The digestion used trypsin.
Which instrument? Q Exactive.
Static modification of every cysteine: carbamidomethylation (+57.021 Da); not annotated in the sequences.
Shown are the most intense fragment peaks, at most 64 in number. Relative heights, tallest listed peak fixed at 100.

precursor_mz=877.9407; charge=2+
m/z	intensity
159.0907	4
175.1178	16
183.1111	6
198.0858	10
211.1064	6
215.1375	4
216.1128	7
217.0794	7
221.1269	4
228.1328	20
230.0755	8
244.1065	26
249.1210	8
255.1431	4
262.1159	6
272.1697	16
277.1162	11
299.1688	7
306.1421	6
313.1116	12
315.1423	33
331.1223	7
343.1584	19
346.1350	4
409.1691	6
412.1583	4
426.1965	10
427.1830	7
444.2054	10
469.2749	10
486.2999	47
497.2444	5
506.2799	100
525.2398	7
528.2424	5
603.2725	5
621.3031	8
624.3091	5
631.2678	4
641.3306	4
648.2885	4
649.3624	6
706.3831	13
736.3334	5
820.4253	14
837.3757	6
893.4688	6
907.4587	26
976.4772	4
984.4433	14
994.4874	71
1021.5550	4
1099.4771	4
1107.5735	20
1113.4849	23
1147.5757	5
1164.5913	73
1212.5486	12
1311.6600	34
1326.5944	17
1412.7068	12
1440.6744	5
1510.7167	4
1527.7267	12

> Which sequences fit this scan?
LNDTFGLSSNGYPTIR
How sure: 99%

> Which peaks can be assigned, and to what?
y1 175.1178
b2-NH3 211.1064
internal TI 215.1375
internal DT 217.0794
internal TF-CO 221.1269
b2 228.1328
internal ND 230.0755
internal TF 249.1210
internal TFG 306.1421
internal NDT-H2O 313.1116
internal NDT 331.1223
b3 343.1584
internal SSNG 346.1350
b4-H2O 426.1965
b4-NH3 427.1830
b4 444.2054
y4-NH3 469.2749
y4 486.2999
b6-NH3 631.2678
b6 648.2885
y5 649.3624
y6 706.3831
y7 820.4253
y8 907.4587
y9-H2O 976.4772
y9 994.4874
y10 1107.5735
y11-NH3 1147.5757
y11 1164.5913
y12 1311.6600
y13 1412.7068
y14-NH3 1510.7167
y14 1527.7267

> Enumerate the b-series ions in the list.
b2, b3, b4 and b6.

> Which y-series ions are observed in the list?
y1, y4, y5, y6, y7, y8, y9, y10, y11, y12, y13 and y14.